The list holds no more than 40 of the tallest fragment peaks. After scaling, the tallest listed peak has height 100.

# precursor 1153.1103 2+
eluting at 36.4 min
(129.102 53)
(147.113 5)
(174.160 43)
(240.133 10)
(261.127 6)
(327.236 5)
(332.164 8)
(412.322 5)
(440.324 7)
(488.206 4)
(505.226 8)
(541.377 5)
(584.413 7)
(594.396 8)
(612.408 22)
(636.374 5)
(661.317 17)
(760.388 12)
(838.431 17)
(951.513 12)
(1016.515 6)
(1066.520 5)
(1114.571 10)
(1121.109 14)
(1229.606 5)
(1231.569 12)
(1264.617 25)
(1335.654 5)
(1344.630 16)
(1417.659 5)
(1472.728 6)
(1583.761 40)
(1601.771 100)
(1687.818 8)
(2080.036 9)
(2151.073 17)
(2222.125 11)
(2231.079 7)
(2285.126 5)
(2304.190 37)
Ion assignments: 147.113 -> y1 +K; 505.226 -> y4 +NED; 661.317 -> y6 +GV; 760.388 -> y7 +V; 327.236 -> b3 +KVV; 440.324 -> b4 +I; 541.377 -> b5 +T; 612.408 -> b6 +A; 129.102 -> y1-H2O; 594.396 -> b6-H2O; 584.413 -> a6; 1121.109 -> precursor-CH4SO++
Match: KVVITAPSSTAPM[+15.9949]FVVGVNEDK - 0.90
Modified residues: oxidation on M13
Elemental formula: C102H169N25O33S
Monoisotopic mass: 2304.2035 Da
Precursor error: +1.1 ppm
Intensity explained: 27%
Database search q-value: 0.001
Precursor neutral mass: 2304.206 Da

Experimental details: Proteolysis: trypsin.